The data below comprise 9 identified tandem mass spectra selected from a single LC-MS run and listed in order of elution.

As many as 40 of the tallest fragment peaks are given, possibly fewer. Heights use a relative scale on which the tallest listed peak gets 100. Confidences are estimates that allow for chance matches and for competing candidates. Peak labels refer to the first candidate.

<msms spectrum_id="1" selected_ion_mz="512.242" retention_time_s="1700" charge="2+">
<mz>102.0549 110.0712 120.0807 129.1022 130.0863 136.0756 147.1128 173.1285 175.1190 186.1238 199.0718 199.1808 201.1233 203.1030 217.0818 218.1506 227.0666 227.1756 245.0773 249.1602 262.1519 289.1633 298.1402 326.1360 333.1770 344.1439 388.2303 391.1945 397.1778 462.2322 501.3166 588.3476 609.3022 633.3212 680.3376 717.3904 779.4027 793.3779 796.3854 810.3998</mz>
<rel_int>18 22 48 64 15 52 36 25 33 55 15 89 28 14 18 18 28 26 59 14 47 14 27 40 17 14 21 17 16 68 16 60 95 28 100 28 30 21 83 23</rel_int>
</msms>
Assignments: 175.1190 y1, 262.1519 y2, 391.1945 y3, 462.2322 y4, 609.3022 y5, 680.3376 y6, 779.4027 y7, 245.0773 b2, 344.1439 b3, 227.0666 b2-H2O, 326.1360 b3-H2O, 102.0549 a1, 217.0818 a2, 120.0807 immonium F
Shortlist: {"EDVAFAESR": "99%"}
Elemental formula: C43H66N12O17
Calculated mass: 1022.4669 Da
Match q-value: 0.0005

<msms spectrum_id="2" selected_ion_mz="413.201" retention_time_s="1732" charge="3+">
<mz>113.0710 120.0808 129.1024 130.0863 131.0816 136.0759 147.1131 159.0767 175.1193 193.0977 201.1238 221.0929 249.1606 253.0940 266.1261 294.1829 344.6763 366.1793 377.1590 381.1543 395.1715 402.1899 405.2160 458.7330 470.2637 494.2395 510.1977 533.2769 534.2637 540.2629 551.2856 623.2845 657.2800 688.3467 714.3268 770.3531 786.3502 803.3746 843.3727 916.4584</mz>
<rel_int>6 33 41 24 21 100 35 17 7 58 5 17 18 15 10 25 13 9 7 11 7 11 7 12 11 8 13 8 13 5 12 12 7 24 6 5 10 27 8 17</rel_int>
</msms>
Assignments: 147.1131 y1, 294.1829 y2, 551.2856 y4, 688.3467 y5, 344.6763 y5++, 803.3746 y6, 402.1899 y6++, 916.4584 y7, 458.7330 y7++, 540.2629 y8++, 159.0767 b2, 129.1024 y1-H2O, 130.0863 y1-NH3, 405.2160 y3-H2O, 533.2769 y4-H2O, 534.2637 y4-NH3, 786.3502 y6-NH3, 131.0816 a2, 193.0977 internal-GY-CO, 221.0929 internal-GY, 253.0940 internal-DH, 266.1261 internal-HQ, 366.1793 internal-LDH, 377.1590 internal-HQE-H2O, 381.1543 internal-DHQ, 395.1715 internal-HQE, 494.2395 internal-LDHQ, 510.1977 internal-DHQE, 120.0808 immonium F, 136.0759 immonium Y
Shortlist: {"TGYLDHQEFK": "99%"}
Elemental formula: C56H80N14O18
Calculated mass: 1236.5775 Da
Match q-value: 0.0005

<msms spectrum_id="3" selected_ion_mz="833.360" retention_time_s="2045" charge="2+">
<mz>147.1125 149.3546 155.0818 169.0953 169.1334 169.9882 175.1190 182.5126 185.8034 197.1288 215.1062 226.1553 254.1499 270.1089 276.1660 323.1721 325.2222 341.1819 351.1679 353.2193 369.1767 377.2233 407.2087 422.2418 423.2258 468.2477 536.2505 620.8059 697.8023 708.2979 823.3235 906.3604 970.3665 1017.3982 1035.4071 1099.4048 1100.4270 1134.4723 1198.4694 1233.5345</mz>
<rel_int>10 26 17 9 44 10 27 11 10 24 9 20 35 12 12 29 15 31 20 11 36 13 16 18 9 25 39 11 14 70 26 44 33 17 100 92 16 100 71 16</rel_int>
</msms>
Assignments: 175.1190 y1, 276.1660 y2, 407.2087 y3, 536.2505 y4, 708.2979 y6, 823.3235 y7, 970.3665 y8, 1099.4048 y9, 1198.4694 y10, 697.8023 y12++, 215.1062 b2, 369.1767 b4, 468.2477 b5, 906.3604 y8-CH4SO, 1035.4071 y9-CH4SO, 1134.4723 y10-CH4SO, 351.1679 b4-H2O, 341.1819 a4, 155.0818 internal-GP, 169.1334 internal-PV-CO, 197.1288 internal-PV, 254.1499 internal-GPV, 270.1089 internal-DGP, 353.2193 internal-GPVV
Shortlist: {"VDGPVVEM[Oxidation]DGDEMTR": "99%"}
Elemental formula: C66H108N18O28S2
Calculated mass: 1664.7022 Da
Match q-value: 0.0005

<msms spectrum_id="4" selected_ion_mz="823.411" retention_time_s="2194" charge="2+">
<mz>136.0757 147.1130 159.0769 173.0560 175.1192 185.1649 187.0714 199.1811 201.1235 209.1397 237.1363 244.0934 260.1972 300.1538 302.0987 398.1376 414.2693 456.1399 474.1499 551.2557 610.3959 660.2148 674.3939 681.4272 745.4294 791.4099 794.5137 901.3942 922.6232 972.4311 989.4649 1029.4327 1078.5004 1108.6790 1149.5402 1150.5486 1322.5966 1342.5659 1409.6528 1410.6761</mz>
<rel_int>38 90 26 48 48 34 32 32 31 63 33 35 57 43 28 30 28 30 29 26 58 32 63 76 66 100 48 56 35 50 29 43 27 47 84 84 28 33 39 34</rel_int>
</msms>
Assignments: 147.1130 y1, 260.1972 y2, 674.3939 y6, 745.4294 y7, 173.0560 b2, 474.1499 b5, 660.2148 b7, 901.3942 b9, 972.4311 b10, 610.3959 y6-CH4SO, 681.4272 y7-CH4SO, 794.5137 y8-CH4SO, 1108.6790 y11-CH4SO, 456.1399 b5-H2O, 791.4099 precursor-CH4SO++, 302.0987 internal-DGE
Shortlist: {"GDDGEADKLAGPM[Oxidation]LIK": "99%"}
Elemental formula: C69H116N18O26S
Calculated mass: 1644.8029 Da
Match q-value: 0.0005

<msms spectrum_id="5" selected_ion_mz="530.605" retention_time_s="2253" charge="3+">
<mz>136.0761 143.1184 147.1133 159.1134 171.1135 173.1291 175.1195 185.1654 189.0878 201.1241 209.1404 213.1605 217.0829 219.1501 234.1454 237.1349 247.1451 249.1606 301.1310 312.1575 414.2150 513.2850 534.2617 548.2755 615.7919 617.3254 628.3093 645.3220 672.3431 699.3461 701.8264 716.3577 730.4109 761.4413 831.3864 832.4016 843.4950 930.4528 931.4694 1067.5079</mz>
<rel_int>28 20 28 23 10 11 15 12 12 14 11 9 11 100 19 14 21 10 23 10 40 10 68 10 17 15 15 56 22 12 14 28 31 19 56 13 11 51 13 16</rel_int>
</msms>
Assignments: 147.1133 y1, 234.1454 y2, 645.3220 y6, 716.3577 y7, 831.3864 y8, 930.4528 y9, 1067.5079 y10, 534.2617 y10++, 615.7919 y11++, 247.1451 b2, 219.1501 a2, 185.1654 internal-VI-CO, 189.0878 internal-ES-CO, 209.1404 internal-HV-CO, 213.1605 internal-VI, 217.0829 internal-ES, 237.1349 internal-HV, 301.1310 internal-YH, 414.2150 internal-IYH, 513.2850 internal-VIYH, 136.0761 immonium Y
Shortlist: {"FVIYHVDAPGQESK": "99%"}
Elemental formula: C73H108N18O22
Calculated mass: 1588.7886 Da
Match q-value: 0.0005

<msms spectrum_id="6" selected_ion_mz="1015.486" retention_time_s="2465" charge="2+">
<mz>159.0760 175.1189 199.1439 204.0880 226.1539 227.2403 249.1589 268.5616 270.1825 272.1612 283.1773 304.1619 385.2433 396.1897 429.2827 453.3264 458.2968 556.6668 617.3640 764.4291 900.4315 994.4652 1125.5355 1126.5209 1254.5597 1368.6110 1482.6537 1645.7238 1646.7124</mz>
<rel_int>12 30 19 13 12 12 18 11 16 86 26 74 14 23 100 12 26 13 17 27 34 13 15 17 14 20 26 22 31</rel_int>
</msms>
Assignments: 429.2827 y4, 617.3640 y6, 764.4291 y7, 994.4652 y9, 1125.5355 y10, 1254.5597 y11, 1368.6110 y12, 1482.6537 y13, 1645.7238 y14, 159.0760 b2, 272.1612 b3, 385.2433 b4, 283.1773 internal-PGK
Shortlist: {"TGIIYNNEMDDFSTPGKK": "99%"}
Elemental formula: C88H136N22O31S
Calculated mass: 2028.9463 Da
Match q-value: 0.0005

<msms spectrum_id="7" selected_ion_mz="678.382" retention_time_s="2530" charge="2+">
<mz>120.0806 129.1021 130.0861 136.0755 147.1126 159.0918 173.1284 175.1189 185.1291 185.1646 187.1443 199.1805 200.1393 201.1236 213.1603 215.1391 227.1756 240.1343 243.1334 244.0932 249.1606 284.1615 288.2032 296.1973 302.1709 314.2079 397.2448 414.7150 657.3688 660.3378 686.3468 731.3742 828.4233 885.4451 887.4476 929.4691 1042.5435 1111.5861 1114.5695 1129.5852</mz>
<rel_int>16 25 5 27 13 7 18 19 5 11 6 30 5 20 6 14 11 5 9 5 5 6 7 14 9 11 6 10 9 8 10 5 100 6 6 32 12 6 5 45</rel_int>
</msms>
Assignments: 175.1189 y1, 660.3378 y5, 731.3742 y6, 828.4233 y7, 414.7150 y7++, 929.4691 y8, 1129.5852 y10, 227.1756 b2, 314.2079 b3, 296.1973 b3-H2O, 199.1805 a2, 173.1284 internal-LS-CO, 187.1443 internal-LT-CO, 201.1236 internal-LS, 215.1391 internal-LT, 284.1615 internal-SLT-H2O, 302.1709 internal-SLT
Shortlist: {"LLSLTPAQVEER": "99%"}
Elemental formula: C59H102N16O20
Calculated mass: 1354.7456 Da
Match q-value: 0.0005

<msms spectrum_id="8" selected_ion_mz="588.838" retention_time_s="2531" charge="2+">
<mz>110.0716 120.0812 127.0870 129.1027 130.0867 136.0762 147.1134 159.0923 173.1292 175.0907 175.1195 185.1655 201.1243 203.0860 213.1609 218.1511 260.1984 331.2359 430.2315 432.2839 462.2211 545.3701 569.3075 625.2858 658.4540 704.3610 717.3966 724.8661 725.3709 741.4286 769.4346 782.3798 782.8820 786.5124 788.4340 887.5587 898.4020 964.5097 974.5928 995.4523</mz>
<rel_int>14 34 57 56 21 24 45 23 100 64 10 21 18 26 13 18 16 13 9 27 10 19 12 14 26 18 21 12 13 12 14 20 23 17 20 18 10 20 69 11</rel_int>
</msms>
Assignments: 147.1134 y1, 260.1984 y2, 331.2359 y3, 432.2839 y4, 545.3701 y5, 658.4540 y6, 786.5124 y7, 887.5587 y8, 974.5928 y9, 203.0860 b2, 129.1027 y1-H2O, 130.0867 y1-NH3, 175.0907 a2, 430.2315 internal-STQL
Shortlist: {"AMSTQLITAIK": "99%"}
Elemental formula: C51H93N13O16S
Calculated mass: 1175.6584 Da
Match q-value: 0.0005

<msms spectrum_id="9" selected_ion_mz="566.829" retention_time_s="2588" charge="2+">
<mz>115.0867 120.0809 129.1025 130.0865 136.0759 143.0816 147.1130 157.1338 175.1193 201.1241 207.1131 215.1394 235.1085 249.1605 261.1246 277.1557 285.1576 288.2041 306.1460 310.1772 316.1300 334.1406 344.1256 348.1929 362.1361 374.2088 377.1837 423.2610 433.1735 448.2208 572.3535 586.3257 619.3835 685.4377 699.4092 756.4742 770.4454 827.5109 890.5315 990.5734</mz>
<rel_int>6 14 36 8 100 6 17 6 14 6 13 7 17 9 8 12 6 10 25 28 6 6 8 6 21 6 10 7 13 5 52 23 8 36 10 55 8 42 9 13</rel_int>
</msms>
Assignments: 175.1193 y1, 288.2041 y2, 572.3535 y5, 685.4377 y6, 756.4742 y7, 827.5109 y8, 990.5734 y9, 143.0816 b2, 306.1460 b3, 377.1837 b4, 448.2208 b5, 115.0867 a2, 207.1131 internal-AY-CO, 235.1085 internal-AY, 285.1576 internal-GQV, 136.0759 immonium Y
Shortlist: {"AAYAALGQVLR": "99%"}
Elemental formula: C51H85N15O14
Calculated mass: 1131.6400 Da
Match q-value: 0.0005

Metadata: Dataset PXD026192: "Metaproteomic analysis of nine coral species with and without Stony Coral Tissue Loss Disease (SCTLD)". Recorded for this sample: organism: Pseudodiploria clivosa; material: coral nubbin (tissue with skeleton). Peptides were generated by digestion with trypsin. Acquisition instrument: Orbitrap Fusion Lumos.